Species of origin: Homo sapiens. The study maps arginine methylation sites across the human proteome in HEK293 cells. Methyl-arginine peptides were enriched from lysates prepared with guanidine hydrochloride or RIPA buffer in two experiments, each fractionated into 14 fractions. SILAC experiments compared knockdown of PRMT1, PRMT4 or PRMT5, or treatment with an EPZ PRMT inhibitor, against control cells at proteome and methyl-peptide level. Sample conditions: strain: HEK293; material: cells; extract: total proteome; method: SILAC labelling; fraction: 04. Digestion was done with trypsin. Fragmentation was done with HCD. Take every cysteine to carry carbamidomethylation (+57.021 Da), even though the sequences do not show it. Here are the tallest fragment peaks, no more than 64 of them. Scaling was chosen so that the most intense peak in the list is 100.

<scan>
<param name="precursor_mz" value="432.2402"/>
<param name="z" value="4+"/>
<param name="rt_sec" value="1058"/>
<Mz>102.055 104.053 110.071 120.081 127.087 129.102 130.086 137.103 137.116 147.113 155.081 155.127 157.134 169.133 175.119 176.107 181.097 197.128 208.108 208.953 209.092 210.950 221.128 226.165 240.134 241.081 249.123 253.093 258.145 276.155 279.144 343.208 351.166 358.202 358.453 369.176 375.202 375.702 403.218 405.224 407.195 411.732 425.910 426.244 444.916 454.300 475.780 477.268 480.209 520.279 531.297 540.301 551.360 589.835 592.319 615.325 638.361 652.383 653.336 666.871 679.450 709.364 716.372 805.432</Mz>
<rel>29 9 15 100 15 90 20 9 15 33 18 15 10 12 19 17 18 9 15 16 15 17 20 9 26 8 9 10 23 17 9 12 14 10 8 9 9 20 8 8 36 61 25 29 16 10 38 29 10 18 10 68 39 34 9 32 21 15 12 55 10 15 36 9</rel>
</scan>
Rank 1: QPAPGPVEKPPREPAR
Reliability: firm
Modified residues: none; Molecular formula: C76H124N24O22; Monoisotopic mass: 1724.9322 Da; Precursor error: -0.3 ppm; Share of listed intensity explained: 38%; Cleavages seen: 9 of 15; Protein match: Telomeric repeat-binding factor 2 (TERF2, Q15554); Position in protein: 301-316; Species: Homo sapiens; Residues the ladder does not order: Q1-A3, P10-E13, P14-A15
Peaks accounted for:
| m/z | ion |
|---|---|
| 102.055 | imm(E) |
| 175.119 | y1 |
| 208.108 | b2-H2O |
| 209.092 | b2-NH3 |
| 279.144 | b3-H2O |
| 343.208 | y3 |
| 358.202 | y13++++ |
| 358.453 | y13++++ 13C |
| 403.218 | y7-NH3++ |
| 411.732 | y7++ |
| 425.910 | y11+++ |
| 426.244 | y11+++ 13C |
| 444.916 | y12+++ |
| 475.780 | y8++ |
| 477.268 | y13+++ |
| 531.297 | y9-H2O++ |
| 540.301 | y9++ |
| 589.835 | y10++ |
| 638.361 | y11++ |
| 666.871 | y12++ |
| 805.432 | y7-NH3 |